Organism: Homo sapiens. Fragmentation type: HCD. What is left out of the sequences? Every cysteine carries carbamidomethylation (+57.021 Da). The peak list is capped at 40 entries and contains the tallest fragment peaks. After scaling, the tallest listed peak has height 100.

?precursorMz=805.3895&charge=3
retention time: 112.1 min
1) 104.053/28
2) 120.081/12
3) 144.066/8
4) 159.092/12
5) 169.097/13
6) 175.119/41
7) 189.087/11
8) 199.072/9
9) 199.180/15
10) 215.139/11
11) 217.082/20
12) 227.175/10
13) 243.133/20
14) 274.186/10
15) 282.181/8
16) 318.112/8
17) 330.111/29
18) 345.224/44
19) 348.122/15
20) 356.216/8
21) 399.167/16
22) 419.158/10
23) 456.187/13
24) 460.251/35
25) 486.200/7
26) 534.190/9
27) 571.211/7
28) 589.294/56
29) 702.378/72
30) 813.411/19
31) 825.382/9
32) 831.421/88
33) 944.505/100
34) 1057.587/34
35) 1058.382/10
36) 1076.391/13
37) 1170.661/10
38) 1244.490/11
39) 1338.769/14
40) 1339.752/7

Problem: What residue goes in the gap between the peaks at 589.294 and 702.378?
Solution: Gap: 113.084 | Match: leucine or isoleucine (L/I) | Residue mass: 113.084

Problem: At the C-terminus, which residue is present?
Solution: Arginine (R)

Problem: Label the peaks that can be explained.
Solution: y1 +R = 175.119 | y2 +V = 274.186 | y3 +A = 345.224 | y4 +D = 460.251 | y5 +E = 589.294 | y6 +L = 702.378 | y7 +E = 831.421 | y8 +L = 944.505 | y9 +I = 1057.587 | y12 +PAL = 1338.769 | b2 +DT = 217.082 | b3 +M = 348.122 | b4 +A = 419.158 | b5 +D = 534.190 | b10 = 1076.391 | b12 +PA = 1244.490 | y7-H2O = 813.411 | b2-H2O = 199.072 | b3-H2O = 330.111 | b10-H2O = 1058.382 | a2 = 189.087 | int. PA = 169.097 | int. LI-CO = 199.180 | int. LE-CO = 215.139 | int. LI = 227.175 | int. LE = 243.133 | int. PAL = 282.181 | int. MAD = 318.112 | int. ILE = 356.216 | int. PWD = 399.167 | int. DGPW = 456.187 | int. PWDS = 486.200 | M immonium = 104.053 | W immonium = 159.092

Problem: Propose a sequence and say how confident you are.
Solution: DTMADGPWDSPALILELEDAVR
Estimated confidence: confident

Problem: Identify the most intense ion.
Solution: It is y8 at m/z 944.505: the last 8 residues (LELEDAVR), charge 1+.